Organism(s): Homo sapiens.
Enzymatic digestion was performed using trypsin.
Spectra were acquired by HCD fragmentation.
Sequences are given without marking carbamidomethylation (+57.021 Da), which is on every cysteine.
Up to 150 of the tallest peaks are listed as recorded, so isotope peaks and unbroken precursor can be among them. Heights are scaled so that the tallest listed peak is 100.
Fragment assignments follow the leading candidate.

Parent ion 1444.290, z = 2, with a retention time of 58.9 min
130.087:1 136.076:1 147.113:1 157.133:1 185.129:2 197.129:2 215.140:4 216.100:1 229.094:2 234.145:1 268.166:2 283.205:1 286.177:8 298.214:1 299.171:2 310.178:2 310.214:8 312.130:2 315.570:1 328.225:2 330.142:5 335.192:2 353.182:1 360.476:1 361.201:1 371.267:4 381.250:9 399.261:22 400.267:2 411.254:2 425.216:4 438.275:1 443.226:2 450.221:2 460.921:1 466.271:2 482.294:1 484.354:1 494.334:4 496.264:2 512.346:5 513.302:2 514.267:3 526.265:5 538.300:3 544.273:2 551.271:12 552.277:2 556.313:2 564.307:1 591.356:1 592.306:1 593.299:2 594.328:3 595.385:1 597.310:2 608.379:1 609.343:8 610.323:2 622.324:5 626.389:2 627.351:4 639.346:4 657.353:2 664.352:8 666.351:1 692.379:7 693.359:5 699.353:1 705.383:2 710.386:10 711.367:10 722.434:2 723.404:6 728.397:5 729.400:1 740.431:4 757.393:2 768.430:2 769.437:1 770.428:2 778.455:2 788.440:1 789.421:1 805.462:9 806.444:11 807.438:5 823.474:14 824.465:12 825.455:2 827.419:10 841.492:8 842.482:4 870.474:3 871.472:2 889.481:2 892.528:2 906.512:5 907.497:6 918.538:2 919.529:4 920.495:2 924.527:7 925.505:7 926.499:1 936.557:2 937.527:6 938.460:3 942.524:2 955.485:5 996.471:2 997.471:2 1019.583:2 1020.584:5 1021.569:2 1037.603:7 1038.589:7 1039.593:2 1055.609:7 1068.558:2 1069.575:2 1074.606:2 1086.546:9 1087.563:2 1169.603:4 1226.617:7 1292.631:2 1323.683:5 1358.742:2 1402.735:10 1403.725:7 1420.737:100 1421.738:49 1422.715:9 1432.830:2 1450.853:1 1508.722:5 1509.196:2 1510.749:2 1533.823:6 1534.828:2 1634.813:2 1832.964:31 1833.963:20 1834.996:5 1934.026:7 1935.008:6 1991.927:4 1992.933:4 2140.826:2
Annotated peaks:
* 147.11 = y1 +K
* 234.15 = y2 +S
* 335.19 = y3 +T
* 450.22 = y4 +D
* 551.27 = y5 +T
* 664.35 = y6 +L
* 827.42 = y7 +Y
* 955.49 = y8 +Q
* 1068.56 = y9 +I
* 1169.60 = y10 +T
* 1226.62 = y11 +G
* 1323.68 = y12 +P
* 1420.74 = y13 +P
* 1533.82 = y14 +L
* 1832.96 = y17 +PTT
* 1934.03 = y18 +T
* 215.14 = b2 +IT
* 328.23 = b3 +I
* 399.26 = b4 +A
* 512.35 = b5 +I
* 626.39 = b6 +N
* 740.43 = b7 +N
* 841.49 = b8 +T
* 1055.61 = b10 +LT
* 130.09 = y1-NH3
* 938.46 = y8-NH3
* 1402.74 = y13-H2O
* 197.13 = b2-H2O
* 310.21 = b3-H2O
* 381.25 = b4-H2O
* 494.33 = b5-H2O
* 608.38 = b6-H2O
* 723.40 = b7-NH3
* 823.47 = b8-H2O
* 824.47 = b8-NH3
* 936.56 = b9-H2O
* 937.53 = b9-NH3
* 1037.60 = b10-H2O
* 1038.59 = b10-NH3
* 371.27 = a4
* 484.35 = a5
* 157.13 = internal IA-CO
* 185.13 = internal IA
* 216.10 = internal NT
* 229.09 = internal NN
* 268.17 = internal TIA-H2O
* 286.18 = internal TIA
* 298.21 = internal IAI
* 299.17 = internal AIN
* 312.13 = internal NNT-H2O
* 330.14 = internal NNT
* 353.18 = internal PPGT
* 443.23 = internal INNT
* 466.27 = internal PPGTI
* 594.33 = internal PPGTIQ
* 136.08 = imm. Y
* 400.27 = b4+i
* 552.28 = y5+i
* 1039.59 = b10-NH3+i
* 1421.74 = y13+i
* 1534.83 = y14+i
* 1833.96 = y17+i
ID: ITIAINNTLTPTTLPPGTIQYLTDTSK, confident
Chemical formula: C129H215N31O43; Monoisotopic mass: 2886.5590 Da; Bonds covered: 23 of 26; Measured neutral mass: 2886.565 Da; Residues whose order the peaks leave open: I1-T2, P11-T13